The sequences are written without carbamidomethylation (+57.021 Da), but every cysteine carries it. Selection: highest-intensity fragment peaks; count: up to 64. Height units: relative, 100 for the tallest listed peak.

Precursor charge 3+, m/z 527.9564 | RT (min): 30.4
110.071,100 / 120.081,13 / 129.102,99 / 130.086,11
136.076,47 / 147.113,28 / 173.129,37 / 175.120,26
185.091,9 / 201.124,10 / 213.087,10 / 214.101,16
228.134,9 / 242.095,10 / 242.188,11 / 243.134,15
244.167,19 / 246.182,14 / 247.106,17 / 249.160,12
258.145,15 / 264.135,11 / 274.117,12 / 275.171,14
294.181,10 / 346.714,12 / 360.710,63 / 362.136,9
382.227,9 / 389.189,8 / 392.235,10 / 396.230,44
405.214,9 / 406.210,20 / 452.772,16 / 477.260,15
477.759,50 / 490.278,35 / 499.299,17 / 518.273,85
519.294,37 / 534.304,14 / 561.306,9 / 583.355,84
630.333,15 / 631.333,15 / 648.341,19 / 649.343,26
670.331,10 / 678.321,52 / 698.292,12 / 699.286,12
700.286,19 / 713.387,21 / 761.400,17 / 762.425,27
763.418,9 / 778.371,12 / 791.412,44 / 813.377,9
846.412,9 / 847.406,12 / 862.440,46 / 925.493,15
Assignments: y1 at 175.120 | y3 at 405.214 | y5 at 678.321 | y6 at 791.412 | y7 at 862.440 | y12++ at 713.387 | b5 at 583.355 | b6++ at 360.710 | b7++ at 396.230 | b8++ at 452.772 | b11-NH3++ at 631.333 | Imm-H at 110.071
Best match: RIEIAHALCLTER
Confidence: confident, 99%
Molecular formula: C67H116N22O20S; Calculated monoisotopic mass: 1580.8457 Da; Matched intensity: 34%; Neutral mass: 1580.847 Da

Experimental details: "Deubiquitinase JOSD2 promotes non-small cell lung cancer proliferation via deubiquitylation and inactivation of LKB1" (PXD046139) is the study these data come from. Sample species: Homo sapiens. Sample details: material: cell lysate affinity pull-down. For digestion, trypsin was used. Fragmentation was carried out by HCD, with Q Exactive Plus as the instrument.